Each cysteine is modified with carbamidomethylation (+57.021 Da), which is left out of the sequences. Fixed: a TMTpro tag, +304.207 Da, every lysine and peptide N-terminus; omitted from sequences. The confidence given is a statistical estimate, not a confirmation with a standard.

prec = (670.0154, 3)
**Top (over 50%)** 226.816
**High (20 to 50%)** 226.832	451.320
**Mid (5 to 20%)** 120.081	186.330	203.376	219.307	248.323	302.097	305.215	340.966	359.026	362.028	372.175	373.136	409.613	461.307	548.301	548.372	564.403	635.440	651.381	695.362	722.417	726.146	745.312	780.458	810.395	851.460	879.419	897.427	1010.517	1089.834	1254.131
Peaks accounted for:
* 120.08 = imm F
* 305.22 = cleaved tag
* 451.32 = y(1)
* 548.30 = b(3)
* 651.38 = y(3)
* 695.36 = b(4)
* 722.42 = y(4)
* 810.40 = b(5)
* 851.46 = y(5)
* 879.42 = b(6)-18
* 897.43 = b(6)
* 1010.52 = b(7)
Interpretation: AGDFDSLFEAS(-h2o)MK - 85%
Precursor mass error: -1.2 ppm; Bond coverage: 9 of 12; Source protein: Small ribosomal subunit protein bS1 (rpsA, Q6MP05); Measured neutral mass: 2007.024 Da

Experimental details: Protease: trypsin. Which instrument? Orbitrap Fusion Lumos.